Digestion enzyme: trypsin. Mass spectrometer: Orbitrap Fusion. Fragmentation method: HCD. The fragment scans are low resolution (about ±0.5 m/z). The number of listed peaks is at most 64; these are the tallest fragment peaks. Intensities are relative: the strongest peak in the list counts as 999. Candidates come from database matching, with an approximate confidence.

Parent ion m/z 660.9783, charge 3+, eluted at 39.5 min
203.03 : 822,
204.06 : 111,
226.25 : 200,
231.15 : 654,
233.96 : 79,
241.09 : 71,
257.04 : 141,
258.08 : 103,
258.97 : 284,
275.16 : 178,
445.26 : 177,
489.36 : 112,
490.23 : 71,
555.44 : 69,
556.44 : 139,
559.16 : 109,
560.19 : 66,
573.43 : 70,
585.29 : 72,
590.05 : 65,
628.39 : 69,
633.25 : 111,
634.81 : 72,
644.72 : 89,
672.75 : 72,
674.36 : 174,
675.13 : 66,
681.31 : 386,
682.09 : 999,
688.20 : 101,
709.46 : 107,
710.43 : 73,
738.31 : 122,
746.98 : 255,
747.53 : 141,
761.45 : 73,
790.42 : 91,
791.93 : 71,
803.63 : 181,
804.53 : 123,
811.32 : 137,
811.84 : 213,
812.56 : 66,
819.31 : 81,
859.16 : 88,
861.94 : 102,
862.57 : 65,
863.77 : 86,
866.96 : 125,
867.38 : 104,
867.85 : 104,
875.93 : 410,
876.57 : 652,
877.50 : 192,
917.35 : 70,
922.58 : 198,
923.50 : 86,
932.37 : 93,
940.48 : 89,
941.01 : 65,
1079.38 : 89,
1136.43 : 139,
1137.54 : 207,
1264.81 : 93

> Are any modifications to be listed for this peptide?
No, none to report.

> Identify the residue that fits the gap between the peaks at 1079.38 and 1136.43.
Spacing 57.05 -> glycine (G), residue mass 57.02.

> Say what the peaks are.
275.16 y2, 445.26 y4, 573.43 y5, 674.36 y6, 932.37 y8, 1079.38 y9, 1136.43 y10, 633.25 y11(2+), 681.31 y12(2+), 746.98 y13(2+), 811.84 y14(2+), 875.93 y15(2+), 940.48 y16(2+), 231.15 b2, 590.05 b10(2+), 555.44 y5-18, 866.96 y15-18(2+), 203.03 a2

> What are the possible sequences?
TEEEMPKGFEETQAVQK (confidence 0.99)

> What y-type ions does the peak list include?
y2, y4, y5, y6, y8, y9, y10, y11, y12, y13, y14, y15 and y16.

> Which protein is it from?
Synaptotagmin-1 (SYT1, Q9SKR2), residues 394 to 410; number of other genes with the same peptide: 3.

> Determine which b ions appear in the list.
b2 and b10.

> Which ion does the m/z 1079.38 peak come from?
The peak at m/z 1079.38 is assigned to y9, which represents the last 9 residues (FEETQAVQK), charge 1+.